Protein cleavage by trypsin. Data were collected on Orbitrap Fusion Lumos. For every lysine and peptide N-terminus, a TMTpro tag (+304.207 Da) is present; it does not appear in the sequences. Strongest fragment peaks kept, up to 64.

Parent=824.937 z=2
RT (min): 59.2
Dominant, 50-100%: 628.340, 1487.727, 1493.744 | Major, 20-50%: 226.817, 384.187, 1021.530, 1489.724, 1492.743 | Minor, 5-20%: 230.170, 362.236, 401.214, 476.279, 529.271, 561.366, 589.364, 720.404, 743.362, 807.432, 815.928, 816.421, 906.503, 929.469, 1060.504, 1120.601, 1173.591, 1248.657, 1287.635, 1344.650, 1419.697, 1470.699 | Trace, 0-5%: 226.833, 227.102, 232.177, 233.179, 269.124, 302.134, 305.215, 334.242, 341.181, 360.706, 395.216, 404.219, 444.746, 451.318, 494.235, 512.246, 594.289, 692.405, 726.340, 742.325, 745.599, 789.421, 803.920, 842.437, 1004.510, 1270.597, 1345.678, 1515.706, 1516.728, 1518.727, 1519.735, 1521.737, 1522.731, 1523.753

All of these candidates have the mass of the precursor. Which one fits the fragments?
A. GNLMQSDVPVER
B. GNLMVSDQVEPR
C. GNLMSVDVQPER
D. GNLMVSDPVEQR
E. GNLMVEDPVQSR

Pick C, GNLMSVDVQPER. Matches among the b and y ions: 9 for A, 14 for B, 18 for C, 12 for D and 8 for E.

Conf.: firm, 99%
Fragment assignments:
227.102 → int PE
302.134 → int SVD
305.215 → intact tag
334.242 → a1
362.236 → b1
384.187 → y3-NH3
401.214 → y3
476.279 → b2
512.246 → y4-NH3
529.271 → y4
561.366 → a3
589.364 → b3
628.340 → y5
692.405 → a4
720.404 → b4
726.340 → y6-NH3
743.362 → y6
789.421 → b5-H2O
807.432 → b5
815.928 → prec-H2O(2+)
816.421 → prec-NH3(2+)
842.437 → y7
906.503 → b6
929.469 → y8
1004.510 → b7-NH3
1021.530 → b7
1060.504 → y9
1120.601 → b8
1173.591 → y10
1248.657 → b9
1287.635 → y11